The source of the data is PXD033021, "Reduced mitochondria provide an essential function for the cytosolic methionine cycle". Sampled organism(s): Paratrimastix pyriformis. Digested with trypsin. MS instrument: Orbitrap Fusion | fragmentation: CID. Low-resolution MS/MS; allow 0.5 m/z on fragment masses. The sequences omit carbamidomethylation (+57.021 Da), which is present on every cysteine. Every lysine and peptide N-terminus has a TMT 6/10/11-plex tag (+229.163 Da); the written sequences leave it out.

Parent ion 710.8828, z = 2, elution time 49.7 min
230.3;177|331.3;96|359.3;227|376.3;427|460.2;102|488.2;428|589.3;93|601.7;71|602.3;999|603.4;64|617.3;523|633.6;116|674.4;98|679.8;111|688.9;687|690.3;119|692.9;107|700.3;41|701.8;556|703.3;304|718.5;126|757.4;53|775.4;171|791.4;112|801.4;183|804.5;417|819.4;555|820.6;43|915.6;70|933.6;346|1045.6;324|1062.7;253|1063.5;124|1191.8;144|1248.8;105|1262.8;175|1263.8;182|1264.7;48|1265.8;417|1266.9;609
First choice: EEETTPEK, near certain, 99%
Modifications: only the fixed ones; Chemical formula: C55[13C]8H103N11[15N]2O23; Cleavages seen: 6 of 7; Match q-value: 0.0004; Observed mass: 1419.751 Da; Residues whose order the peaks leave open: P6-E7
Ion assignments:
602.3	y3
701.8	p-18^2+
819.4	b5
617.3	b3
488.2	b2
376.3	y1
804.5	y5
933.6	y6
1045.6	b7
703.3	y4
1062.7	y7
359.3	b1
801.4	b5-18
718.5	b4
1063.5	y7 isotope
791.4	a5
460.2	a2
331.3	a1
589.3	a3
915.6	y6-18
603.4	y3 isotope
700.3	b4-18